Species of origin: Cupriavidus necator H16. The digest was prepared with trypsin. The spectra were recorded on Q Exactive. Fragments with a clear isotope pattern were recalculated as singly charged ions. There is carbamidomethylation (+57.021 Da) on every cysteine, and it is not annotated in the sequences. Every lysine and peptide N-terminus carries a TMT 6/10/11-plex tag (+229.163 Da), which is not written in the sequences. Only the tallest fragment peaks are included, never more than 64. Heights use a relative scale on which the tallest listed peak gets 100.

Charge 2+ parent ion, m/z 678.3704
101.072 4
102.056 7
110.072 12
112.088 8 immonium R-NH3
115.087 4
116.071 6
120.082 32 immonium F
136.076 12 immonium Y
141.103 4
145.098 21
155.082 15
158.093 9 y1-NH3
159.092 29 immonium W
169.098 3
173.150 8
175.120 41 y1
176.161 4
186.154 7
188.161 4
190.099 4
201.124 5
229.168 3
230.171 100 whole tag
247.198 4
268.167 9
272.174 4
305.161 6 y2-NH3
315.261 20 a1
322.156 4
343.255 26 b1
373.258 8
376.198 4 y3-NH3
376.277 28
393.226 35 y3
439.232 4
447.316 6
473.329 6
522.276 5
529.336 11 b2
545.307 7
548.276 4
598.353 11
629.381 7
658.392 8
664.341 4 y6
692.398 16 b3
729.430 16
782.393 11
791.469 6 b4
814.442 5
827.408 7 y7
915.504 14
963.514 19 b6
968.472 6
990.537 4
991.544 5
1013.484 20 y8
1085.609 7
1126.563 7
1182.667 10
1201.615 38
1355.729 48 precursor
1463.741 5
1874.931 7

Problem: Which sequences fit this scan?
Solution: IWYVGDAFR
Match probability: 99%